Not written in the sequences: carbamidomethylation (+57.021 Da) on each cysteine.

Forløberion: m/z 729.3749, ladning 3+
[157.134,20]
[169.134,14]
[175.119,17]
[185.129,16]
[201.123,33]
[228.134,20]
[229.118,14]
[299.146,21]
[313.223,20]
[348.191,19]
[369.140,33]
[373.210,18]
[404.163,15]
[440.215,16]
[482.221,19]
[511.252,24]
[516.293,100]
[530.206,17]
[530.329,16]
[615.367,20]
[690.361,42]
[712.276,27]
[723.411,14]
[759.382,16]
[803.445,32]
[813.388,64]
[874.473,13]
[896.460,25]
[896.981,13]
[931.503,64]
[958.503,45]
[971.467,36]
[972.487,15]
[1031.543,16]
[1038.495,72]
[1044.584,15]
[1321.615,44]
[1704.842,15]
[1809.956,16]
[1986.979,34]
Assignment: ALYYIVMQCLGAICGAGVVK (confidence 99%)
Chemical formula: C98H160N24O26S3; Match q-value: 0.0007; Protein: Aquaporin PIP1-1 (PIP1-1, P61837); Protein positions: 132-151; Taxon: Arabidopsis thaliana
Fragment annotation:
* 530.329 = y6
* 690.361 = y7
* 803.445 = y8
* 874.473 = y9
* 931.503 = y10
* 1044.584 = y11
* 185.129 = b2
* 348.191 = b3
* 511.252 = b4
* 723.411 = b6
* 157.134 = a2
* 228.134 = internal-AGV
* 440.215 = internal-LYY

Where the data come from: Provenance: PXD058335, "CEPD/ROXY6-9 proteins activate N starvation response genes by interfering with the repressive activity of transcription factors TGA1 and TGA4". This sample is of Arabidopsis thaliana origin. Sample details: strain: Col-0; material: root; treatment: biotin 150 µM, 1 h; extract: streptavidin pull-down of biotinylated proteins. The sample was digested using trypsin. MS instrument: Q Exactive HF. Where isotope peaks gave a fragment's charge, it was converted to its singly charged m/z.